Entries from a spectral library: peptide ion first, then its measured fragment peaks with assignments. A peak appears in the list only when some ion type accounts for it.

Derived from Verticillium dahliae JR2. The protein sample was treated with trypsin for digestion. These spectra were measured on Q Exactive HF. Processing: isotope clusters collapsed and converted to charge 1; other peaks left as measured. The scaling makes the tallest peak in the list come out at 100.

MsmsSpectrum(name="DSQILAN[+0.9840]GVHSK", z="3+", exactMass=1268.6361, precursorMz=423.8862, MZ=[88.04, 101.07, 110.07, 129.10, 157.13, 175.07, 185.06, 185.13, 199.18, 203.07, 216.10, 225.10, 227.18, 234.14, 313.11, 321.66, 331.12, 357.18, 371.20, 426.20, 444.21, 527.29, 624.31, 642.32, 695.35, 713.36, 826.44], abundance=[15, 47, 13, 20, 20, 42, 13, 12, 34, 19, 12, 7, 8, 14, 27, 13, 16, 7, 26, 5, 15, 25, 6, 98, 6, 100, 27], label=["a1", "Imm-Q", "Imm-H", "y1-H2O", "internal LA-CO", "a2", "b2-H2O", "internal LA", "internal IL-CO", "b2", "internal SQ", "internal HS", "internal IL", "y2", "b3-H2O", "y6++", "b3", "y7++", "y3", "b4-H2O", "b4", "y5", "y6-H2O", "y6", "y7-H2O", "y7", "y8"])
Match confidence: 99%